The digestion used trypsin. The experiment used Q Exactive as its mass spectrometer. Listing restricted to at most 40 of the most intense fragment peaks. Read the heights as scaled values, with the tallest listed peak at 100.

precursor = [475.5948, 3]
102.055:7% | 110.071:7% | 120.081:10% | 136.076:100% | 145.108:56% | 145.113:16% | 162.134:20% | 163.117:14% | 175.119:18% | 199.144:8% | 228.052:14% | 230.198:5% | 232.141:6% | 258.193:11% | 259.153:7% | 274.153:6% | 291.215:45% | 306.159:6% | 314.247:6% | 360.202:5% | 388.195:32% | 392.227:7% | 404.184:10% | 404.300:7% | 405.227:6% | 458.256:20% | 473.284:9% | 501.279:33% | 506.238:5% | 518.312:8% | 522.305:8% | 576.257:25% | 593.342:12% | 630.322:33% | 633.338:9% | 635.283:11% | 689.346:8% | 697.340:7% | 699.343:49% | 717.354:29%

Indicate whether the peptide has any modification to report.
Yes, an iTRAQ 4-plex tag on the N-terminus.

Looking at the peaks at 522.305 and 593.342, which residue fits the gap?
The gap equals 71.037 and corresponds to alanine (A), which has a residue mass of 71.037.

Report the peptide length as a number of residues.
Length: 11 residues.

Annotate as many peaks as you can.
y1 +R	175.119
y2 +M	306.159
y3 +V	405.227
y4 +L	518.312
y5 +D	633.338
b3 +(itraq4)-YTL	522.305
b4 +A	593.342
imm. Y	136.076
cleaved tag	145.108

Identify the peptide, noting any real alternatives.
(itraq4)-YTLAAQDLVMR - almost certain

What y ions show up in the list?
y1, y2, y3, y4 and y5.

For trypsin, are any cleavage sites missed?
None present.

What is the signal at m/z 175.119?
The peak at m/z 175.119 is assigned to y1, which represents the last residue (R), charge 1+.